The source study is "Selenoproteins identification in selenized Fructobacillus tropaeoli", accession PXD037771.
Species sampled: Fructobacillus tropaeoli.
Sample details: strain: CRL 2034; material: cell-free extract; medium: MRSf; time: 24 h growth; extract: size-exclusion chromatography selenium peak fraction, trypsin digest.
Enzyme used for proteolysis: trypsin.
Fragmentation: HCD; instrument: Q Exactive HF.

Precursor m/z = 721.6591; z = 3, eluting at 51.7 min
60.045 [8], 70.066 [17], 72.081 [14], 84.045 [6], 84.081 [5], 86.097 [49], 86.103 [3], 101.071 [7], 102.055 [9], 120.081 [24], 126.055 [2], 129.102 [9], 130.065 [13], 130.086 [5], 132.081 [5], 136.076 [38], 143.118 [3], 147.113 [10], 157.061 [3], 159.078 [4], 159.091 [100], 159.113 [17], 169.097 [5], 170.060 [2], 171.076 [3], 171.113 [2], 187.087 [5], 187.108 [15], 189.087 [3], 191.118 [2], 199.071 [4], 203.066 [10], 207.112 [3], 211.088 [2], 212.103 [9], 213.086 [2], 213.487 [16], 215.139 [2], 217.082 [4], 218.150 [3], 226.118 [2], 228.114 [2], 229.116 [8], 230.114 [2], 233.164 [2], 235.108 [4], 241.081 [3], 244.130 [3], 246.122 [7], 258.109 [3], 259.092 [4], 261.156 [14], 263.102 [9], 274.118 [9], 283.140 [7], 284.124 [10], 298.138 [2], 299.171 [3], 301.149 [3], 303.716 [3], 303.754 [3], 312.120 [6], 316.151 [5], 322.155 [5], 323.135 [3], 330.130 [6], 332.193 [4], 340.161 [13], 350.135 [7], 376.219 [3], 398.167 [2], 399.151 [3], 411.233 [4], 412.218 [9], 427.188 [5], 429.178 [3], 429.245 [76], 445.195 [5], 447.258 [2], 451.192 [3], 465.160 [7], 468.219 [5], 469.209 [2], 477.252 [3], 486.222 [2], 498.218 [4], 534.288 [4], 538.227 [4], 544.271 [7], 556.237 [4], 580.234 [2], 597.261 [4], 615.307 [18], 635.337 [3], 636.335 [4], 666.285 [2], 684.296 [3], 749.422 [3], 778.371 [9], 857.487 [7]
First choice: ESPNQQEIDASWYADPANK
ID confidence: 99%
Close rivals: n/a
Formula: C93H135N25O35
Precursor error: +0.1 ppm
Matched intensity: 66%
Residues the ladder does not order: E1-S2, P3-Q5, E7-W12
Matched peaks:
m/z 60.045: Imm-S
m/z 70.066: Imm-P
m/z 84.045: Imm-E-H2O
m/z 84.081: Imm-K-NH3
m/z 86.097: Imm-L/I
m/z 101.071: Imm-Q
m/z 102.055: a(1)
m/z 129.102: y(1)-H2O
m/z 130.086: y(1)-NH3
m/z 136.076: Imm-Y
m/z 147.113: y(1)
m/z 159.078: internal AS
m/z 159.091: Imm-W
m/z 169.097: internal PA
m/z 189.087: a(2)
m/z 199.071: b(2)-H2O
m/z 207.112: internal YA-CO
m/z 212.103: internal PN
m/z 213.086: internal DP
m/z 217.082: b(2)
m/z 229.116: internal ID
m/z 230.114: internal QE-CO
m/z 235.108: internal YA
m/z 244.130: y(2)-NH3
m/z 246.122: internal SW-CO
m/z 258.109: internal QE
m/z 261.156: y(2)
m/z 274.118: internal SW
m/z 283.140: internal PAN
m/z 284.124: internal ADP
m/z 332.193: y(3)
m/z 340.161: internal PNQ
m/z 398.167: internal DPAN
m/z 411.233: y(4)-H2O
m/z 412.218: y(4)-NH3
m/z 429.245: y(4)
m/z 468.219: internal PNQQ
m/z 486.222: internal QEID
m/z 538.227: b(5)-H2O
m/z 544.271: y(5)
m/z 556.237: b(5)
m/z 597.261: internal PNQQE
m/z 615.307: y(6)
m/z 666.285: b(6)-H2O
m/z 684.296: b(6)
m/z 778.371: y(7)
Probable second peptide in the scan: SDFDVELTSAGTAK (2+), giving b(2) 203.066, y(2) 218.150, b(3) 350.135, y(4) 376.219, y(5) 447.258, b(4) 465.160, y(6) 534.288, y(7) 635.337